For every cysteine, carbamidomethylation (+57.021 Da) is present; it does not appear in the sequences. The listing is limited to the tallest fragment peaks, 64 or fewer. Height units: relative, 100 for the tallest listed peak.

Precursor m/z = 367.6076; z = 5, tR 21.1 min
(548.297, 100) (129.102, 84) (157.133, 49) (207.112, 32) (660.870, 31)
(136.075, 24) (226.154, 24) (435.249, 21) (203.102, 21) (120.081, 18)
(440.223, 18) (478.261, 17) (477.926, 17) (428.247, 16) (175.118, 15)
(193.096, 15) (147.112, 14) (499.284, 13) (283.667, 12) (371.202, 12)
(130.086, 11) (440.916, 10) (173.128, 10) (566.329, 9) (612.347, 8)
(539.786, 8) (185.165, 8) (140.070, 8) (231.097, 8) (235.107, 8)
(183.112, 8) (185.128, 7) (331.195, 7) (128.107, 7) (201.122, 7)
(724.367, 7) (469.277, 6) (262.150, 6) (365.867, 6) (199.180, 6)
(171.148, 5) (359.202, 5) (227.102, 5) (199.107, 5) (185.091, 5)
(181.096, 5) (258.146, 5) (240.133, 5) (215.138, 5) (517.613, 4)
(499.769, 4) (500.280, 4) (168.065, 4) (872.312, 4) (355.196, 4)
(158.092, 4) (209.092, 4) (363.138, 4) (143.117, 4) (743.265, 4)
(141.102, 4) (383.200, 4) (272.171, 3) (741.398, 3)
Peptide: AIVTEPKPEKPERPSR
P(correct): 99%
PTMs: none
Chemical formula: C80H136N24O25
Matched intensity: 38%
Bond coverage: 11 of 15
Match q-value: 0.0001
Protein match: Kinesin-like protein KIF23 (Kif23, E9Q5G3)
Taxon: Mus musculus
Precursor neutral mass: 1833.002 Da
Residues the ladder does not order: A1-I2, T4-E5, P11-R13
Assignments:
y9++: 548.297
a2+: 157.133
y11++: 660.870
y7++: 435.249
y1+: 175.118
y6++: 371.202
y11+++: 440.916
y10++: 612.347
y9-NH3++: 539.786
b2+: 185.128
y6-NH3+: 724.367
y2+: 262.150
y9+++: 365.867
y3+: 359.202
y13+++: 517.613
y8++: 499.769
internal EPK: 355.196
y1-NH3+: 158.092
internal PER: 383.200
y6+: 741.398

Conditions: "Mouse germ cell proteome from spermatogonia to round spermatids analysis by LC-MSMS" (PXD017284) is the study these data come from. The sample was obtained from Mus musculus. The sample: material: male germ cells; fraction: fraction 2. The peptides result from digestion with trypsin. The instrument was Q Exactive HF, and the fragmentation method was HCD.